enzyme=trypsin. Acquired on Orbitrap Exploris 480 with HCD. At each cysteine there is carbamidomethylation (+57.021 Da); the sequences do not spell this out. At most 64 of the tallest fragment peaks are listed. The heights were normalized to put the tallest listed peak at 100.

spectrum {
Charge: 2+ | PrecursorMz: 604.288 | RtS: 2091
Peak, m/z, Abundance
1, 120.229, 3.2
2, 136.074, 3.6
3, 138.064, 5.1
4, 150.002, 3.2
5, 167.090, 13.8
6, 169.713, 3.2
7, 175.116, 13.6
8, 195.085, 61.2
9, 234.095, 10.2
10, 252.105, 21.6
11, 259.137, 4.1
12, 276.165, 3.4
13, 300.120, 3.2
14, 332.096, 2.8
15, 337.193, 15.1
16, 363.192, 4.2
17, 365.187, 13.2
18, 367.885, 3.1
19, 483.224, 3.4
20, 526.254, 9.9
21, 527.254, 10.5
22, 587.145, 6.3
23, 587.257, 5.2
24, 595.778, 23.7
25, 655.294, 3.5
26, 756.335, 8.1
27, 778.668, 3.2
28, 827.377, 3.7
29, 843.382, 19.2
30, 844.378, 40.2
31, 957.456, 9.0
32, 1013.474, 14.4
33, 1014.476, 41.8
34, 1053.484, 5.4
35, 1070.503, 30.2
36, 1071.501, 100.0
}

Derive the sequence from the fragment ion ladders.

The precursor, m/z 604.288 with charge state 2+, has neutral mass 1206.561 Da.

y ladder as read from the C-terminus, with water plus a proton (19.018) as the base:
y1 175.116: +156.098 = R
y2 276.165: +101.049 = T
y3 363.192: +87.027 = S
y4 526.254: +163.062 = Y
y5 655.294: +129.040 = E
y6 756.335: +101.041 = T
y ion 1013.474: +257.139 = tentatively E + K, or R + T, order unknown
y ion 1070.503: +57.029 = G
Remainder from the last y ion to MH+: 137.07 = H

b ladder, read from the N-terminal end, beginning with a proton (1.007):
b2 195.085: +194.078 = tentatively G + H, order unknown
b3 252.105: +57.020 = G
b4 365.187: +113.082 = L/I

Joining the ladders at b 365.187 and y 756.335: 87.05 = S

Spectrum assigned to HGGISTEYSTR (calc. 1206.563 Da). The steps do not tell L from I, so the letters chosen there are not shown by the ladders.

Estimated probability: 99%
Fragment ions: {"imm Y": 136.074, "a2": 167.090, "y1": 175.116, "b2": 195.085, "b3-18": 234.095, "b3": 252.105, "y2-17": 259.137, "y2": 276.165, "a4": 337.193, "y3": 363.192, "b4": 365.187, "y4": 526.254, "y5": 655.294, "y6": 756.335, "y9": 1013.474, "y10": 1070.503}